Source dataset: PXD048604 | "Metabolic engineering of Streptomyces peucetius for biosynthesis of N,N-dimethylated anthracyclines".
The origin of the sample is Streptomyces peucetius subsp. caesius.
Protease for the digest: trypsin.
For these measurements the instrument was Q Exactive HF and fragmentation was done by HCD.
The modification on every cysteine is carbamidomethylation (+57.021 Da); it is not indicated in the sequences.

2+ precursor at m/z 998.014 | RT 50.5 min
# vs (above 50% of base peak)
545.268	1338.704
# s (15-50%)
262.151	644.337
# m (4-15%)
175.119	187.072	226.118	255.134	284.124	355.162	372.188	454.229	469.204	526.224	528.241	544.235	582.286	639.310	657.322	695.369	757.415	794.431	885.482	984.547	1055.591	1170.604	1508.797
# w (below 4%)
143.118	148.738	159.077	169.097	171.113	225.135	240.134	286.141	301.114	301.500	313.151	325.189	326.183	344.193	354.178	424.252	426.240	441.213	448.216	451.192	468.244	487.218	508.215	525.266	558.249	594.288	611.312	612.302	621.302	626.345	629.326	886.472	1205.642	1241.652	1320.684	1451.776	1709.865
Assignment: DAVGGSGLPADAVQLVPGESR (0.99)
Modifications: none
Monoisotopic mass: 1994.0069 Da
Explained intensity: 81%
Bond coverage: 16 of 20
From protein: Gamma-glutamyl phosphate reductase (proA, A0ABY6I536)
Position in protein: 175-195
Taxon: Streptomyces peucetius
Residues whose order the peaks leave open: D1-A2, G4-S6, G18-E19
Fragment ions: {"545.268": "y5", "1338.704": "y13", "262.151": "y2", "644.337": "y6", "1055.591": "y10", "175.119": "y1", "885.482": "y8", "284.124": "internal-PAD", "639.310": "b8-H2O", "757.415": "y7", "454.229": "internal-PADAV", "657.322": "b8", "355.162": "internal-PADA", "1508.797": "y15", "984.547": "y9", "544.235": "b7", "187.072": "b2", "582.286": "internal-PADAVQ", "526.224": "b7-H2O", "1170.604": "y11", "528.241": "y5-NH3", "469.204": "b6-H2O", "1709.865": "y18", "286.141": "b3", "143.118": "internal-AV-CO", "629.326": "a8", "171.113": "internal-AV", "169.097": "internal-PA", "1320.684": "y13-H2O", "487.218": "b6", "159.077": "a2", "1451.776": "y14", "448.216": "y4", "1241.652": "y12"}